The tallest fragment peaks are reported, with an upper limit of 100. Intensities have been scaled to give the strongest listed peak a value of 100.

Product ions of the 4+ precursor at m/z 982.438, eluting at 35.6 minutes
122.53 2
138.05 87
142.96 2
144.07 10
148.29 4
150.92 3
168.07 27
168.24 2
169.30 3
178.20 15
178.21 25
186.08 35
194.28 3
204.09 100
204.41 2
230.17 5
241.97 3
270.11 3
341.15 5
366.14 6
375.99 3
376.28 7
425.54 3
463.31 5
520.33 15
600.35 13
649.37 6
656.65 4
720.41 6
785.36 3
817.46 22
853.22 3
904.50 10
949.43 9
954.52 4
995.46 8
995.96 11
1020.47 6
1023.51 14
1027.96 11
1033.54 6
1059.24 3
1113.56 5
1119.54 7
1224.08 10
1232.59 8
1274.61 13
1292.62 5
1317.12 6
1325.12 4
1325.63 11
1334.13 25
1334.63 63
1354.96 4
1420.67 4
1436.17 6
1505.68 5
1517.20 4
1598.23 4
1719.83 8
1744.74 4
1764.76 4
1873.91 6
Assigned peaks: 376.28 [y1 +K[TMT6plex]], 463.31 [y2 +S], 520.33 [y3 +G], 649.37 [y4 +E], 720.41 [y5 +A], 817.46 [y6 +P], 904.50 [y7 +S], 1033.54 [y8 +E], 1420.67 [y11 +EEE], 138.05 [HexNAc fragment oxonium], 144.07 [HexNAc fragment oxonium], 168.07 [HexNAc-2H2O oxonium], 186.08 [HexNAc-H2O oxonium], 204.09 [HexNAc oxonium], 366.14 [HexHexNAc oxonium], 1232.59 [Y0^2], 1334.13 [Y1^2], 230.17 [whole tag], 1334.63 [Y1^2 13C]
Top hit: [TMT6plex]-EN[Glycan:HexNAc4Hex4]GTDAVQEEEESPAEGSK[TMT6plex] at M+2
How sure: fairly confident, 90%
Could also be: none
Mods: a TMT 6/10/11-plex tag on the N-terminus, an N-glycan of composition HexNAc4Hex4 on N2 and a TMT 6/10/11-plex tag on K19 | Formula: C151[13C]8H256N28[15N]2O83 | Calculated mass: 3923.6943 Da | Protein match: Hypoxia up-regulated protein 1 (Hyou1, Q9JKR6) | Position in protein: 595-613 | Protein's organism: Mus musculus | Precursor neutral mass: 3925.723 Da (M+2 peak) | Stretches of unproven order: E1-Q8

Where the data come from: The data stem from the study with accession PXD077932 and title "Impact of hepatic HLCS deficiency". Biological source: Mus musculus. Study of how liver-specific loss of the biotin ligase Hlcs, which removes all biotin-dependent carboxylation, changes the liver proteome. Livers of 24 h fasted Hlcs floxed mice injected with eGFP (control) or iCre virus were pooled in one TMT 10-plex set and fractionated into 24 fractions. Sample details: run type: fraction series; material: liver; genotype: Hlcs floxed; time: 24 h fasted; tmt mix: eGFP-injected control and iCre-injected Hlcs liver knockout; fraction: 22. The peptides come from proteins digested with trypsin. MS instrument: Orbitrap Fusion Lumos | fragmentation: HCD.